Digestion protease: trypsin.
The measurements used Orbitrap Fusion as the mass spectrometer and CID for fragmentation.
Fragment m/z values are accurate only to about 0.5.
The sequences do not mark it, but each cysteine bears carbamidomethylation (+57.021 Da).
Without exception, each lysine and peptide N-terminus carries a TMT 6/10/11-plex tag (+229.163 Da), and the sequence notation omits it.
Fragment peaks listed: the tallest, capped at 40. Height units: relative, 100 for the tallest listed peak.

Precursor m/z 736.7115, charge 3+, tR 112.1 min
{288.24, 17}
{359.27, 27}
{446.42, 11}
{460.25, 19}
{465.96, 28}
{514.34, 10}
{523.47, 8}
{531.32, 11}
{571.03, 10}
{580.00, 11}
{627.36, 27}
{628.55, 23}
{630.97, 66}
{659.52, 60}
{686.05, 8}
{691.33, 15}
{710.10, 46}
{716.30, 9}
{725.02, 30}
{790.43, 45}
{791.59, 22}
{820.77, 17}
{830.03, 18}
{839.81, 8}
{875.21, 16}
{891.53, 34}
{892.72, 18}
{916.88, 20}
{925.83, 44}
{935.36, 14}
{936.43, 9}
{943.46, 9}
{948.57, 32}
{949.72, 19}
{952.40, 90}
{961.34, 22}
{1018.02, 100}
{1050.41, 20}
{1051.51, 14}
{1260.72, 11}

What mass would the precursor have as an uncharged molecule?
It comes to 2207.113 Da, via (m/z − 1.00728) × 3.

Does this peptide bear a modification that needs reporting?
No, none.

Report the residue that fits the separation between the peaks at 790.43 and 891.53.
The distance between the peaks is 101.10, which fits the residue mass of threonine (T), 101.05.

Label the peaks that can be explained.
288.24 y2 +IR, 359.27 y3 +A, 460.25 y4 +T, 531.32 y5 +A, 691.33 y6 +C, 935.36 y8 +DE, 1050.41 y9 +D, 1260.72 y11 +PL, 630.97 y11++, 659.52 y12++ +G, 710.10 y13++ +T, 514.34 b3 +VAN, 627.36 b4 +L, 790.43 b5 +Y, 891.53 b6 +T, 446.42 b6++, 948.57 b7 +G, 523.47 b8++ +P, 580.00 b9++ +L, 875.21 b14++, 925.83 b15++ +T, 961.34 b16++ +A, 571.03 b9-H2O++, 686.05 b11-H2O++, 892.72 b6 iso1, 936.43 y8 iso1, 949.72 b7 iso1, 1051.51 y9 iso1

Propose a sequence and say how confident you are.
{"VANLYTGPLDDECATAIR": "confident, 99%"}